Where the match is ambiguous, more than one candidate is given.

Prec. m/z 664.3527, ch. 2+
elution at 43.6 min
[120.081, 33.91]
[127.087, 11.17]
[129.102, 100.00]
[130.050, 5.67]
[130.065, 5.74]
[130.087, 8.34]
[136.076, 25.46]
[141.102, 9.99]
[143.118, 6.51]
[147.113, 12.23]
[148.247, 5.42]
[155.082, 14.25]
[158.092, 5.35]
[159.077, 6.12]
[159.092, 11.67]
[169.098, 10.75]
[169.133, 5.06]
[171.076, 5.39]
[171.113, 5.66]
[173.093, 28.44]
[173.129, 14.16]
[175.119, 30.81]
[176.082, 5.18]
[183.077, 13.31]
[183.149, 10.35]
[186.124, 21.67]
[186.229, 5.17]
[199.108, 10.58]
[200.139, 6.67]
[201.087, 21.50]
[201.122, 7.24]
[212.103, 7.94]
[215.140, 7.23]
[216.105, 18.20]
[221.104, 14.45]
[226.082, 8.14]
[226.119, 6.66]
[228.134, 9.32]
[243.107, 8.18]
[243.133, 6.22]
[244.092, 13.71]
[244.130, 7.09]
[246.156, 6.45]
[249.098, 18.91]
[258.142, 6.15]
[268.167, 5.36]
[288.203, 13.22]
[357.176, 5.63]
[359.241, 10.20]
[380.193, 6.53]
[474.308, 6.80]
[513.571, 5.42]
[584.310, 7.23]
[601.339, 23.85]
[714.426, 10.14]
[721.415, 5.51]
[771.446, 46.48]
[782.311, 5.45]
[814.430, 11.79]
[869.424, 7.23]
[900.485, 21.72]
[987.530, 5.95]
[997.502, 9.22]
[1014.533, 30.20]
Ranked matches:
  EAINEGINQLAR, probability 0.95
Elemental formula: C55H94N18O20
Calculated monoisotopic mass: 1326.6892 Da
Precursor mass error: +1.3 ppm
Intensity explained: 32%
Bonds covered: 9 of 11
Order not fixed by the main ion series: E1-A2, N8-Q9
Ion assignments:
158.092  y1-NH3
173.093  a2
175.119  y1
183.077  b2-H2O
201.087  b2
246.156  y2
357.176  int. INE
359.241  y3
584.310  y5-NH3
601.339  y5
714.426  y6
771.446  y7
900.485  y8
997.502  y9-NH3
1014.533  y9

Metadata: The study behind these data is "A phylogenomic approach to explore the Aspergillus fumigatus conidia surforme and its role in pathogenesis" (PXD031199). Sample details: material: conidial surface peptides (trypsin shaving); medium: potato dextrose agar. The proteins had been digested by trypsin. Measurements were performed with Q Exactive HF as the instrument.